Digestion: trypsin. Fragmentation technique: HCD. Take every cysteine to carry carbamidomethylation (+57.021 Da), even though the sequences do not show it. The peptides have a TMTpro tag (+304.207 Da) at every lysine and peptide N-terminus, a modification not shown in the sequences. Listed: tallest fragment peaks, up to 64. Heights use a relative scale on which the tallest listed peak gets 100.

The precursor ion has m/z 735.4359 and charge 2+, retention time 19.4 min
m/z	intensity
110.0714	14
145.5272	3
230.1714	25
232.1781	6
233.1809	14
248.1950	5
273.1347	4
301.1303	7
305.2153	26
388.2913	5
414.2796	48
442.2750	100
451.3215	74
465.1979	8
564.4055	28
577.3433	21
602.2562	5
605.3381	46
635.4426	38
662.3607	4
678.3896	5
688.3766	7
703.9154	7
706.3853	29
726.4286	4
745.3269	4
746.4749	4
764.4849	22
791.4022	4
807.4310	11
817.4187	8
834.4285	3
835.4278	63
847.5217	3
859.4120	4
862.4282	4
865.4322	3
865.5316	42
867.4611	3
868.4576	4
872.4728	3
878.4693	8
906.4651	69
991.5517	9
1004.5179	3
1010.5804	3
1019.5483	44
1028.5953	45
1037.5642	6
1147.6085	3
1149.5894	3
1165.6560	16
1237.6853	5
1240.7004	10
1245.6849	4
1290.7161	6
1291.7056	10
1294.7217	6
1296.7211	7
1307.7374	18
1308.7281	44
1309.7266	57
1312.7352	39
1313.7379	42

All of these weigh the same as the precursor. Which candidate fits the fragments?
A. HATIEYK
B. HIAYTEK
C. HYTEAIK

Select C (HYTEAIK). Match counts for b and y ions: 4 for A, 4 for B and 12 for C.

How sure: 0.99
Assignments:
110.0714	imm H
305.2153	tag ion
414.2796	a1
442.2750	b1
451.3215	y1
465.1979	internal YTEA
564.4055	y2
577.3433	a2
605.3381	b2
635.4426	y3
678.3896	a3
688.3766	b3-H2O
706.3853	b3
726.4286	precursor-H2O++
746.4749	y4-H2O
764.4849	y4
807.4310	a4
817.4187	b4-H2O
835.4278	b4
847.5217	y5-H2O
865.5316	y5
878.4693	a5
906.4651	b5
991.5517	a6
1010.5804	y6-H2O
1019.5483	b6
1028.5953	y6